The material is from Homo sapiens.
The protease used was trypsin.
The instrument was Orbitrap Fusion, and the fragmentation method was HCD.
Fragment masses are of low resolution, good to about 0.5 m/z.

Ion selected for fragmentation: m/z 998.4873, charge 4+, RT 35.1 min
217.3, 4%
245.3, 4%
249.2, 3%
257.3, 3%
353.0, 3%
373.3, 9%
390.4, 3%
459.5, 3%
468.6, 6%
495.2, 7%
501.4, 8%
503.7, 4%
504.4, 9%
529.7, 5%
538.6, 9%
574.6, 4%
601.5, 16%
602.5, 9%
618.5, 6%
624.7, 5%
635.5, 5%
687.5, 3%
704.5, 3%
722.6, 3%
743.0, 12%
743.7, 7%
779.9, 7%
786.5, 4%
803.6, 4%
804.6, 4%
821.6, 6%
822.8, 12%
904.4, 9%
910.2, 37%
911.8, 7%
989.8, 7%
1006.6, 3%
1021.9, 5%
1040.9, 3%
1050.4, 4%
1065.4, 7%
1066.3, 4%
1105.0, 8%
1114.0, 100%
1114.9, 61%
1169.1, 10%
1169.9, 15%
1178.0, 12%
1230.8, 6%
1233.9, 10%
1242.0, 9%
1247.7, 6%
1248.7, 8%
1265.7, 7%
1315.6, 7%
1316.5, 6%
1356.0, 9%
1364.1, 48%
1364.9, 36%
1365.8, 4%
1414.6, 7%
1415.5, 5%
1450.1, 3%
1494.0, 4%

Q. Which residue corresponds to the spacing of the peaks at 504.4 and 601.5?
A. Delta = 97.1; match: proline (P) (residue mass 97.1).

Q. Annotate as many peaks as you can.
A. 504.4 -> y4, 601.5 -> y5 +P, 911.8 -> y16²⁺, 1021.9 -> y18²⁺ +GY, 1065.4 -> y19²⁺ +S, 1178.0 -> y21²⁺ +QP, 1242.0 -> y22²⁺ +Q, 1315.6 -> y23²⁺ +F, 1364.1 -> y24²⁺ +P, 1414.6 -> y25²⁺ +T, 1450.1 -> y26²⁺ +A, 635.5 -> b6, 722.6 -> b7 +S, 821.6 -> b8 +V, 1006.6 -> b10 +NA, 1265.7 -> b13 +SAT, 390.4 -> y3-NH3, 249.2 -> b2-NH3, 618.5 -> b6-NH3, 704.5 -> b7-H2O, 803.6 -> b8-H2O, 538.6 -> b11-H2O²⁺, 1247.7 -> b13-H2O, 1248.7 -> b13-NH3, 1114.0 -> y20²⁺ or b22²⁺

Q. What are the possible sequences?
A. QHGVNVSVNASATPFQQPSGYGSHGYNTGRKYPPPYK
ID confidence: very high, 99%

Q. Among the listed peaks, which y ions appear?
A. y4, y5, y16, y18, y19, y21, y22, y23, y24, y25 and y26.

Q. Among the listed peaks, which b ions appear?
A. b6, b7, b8, b10 and b13.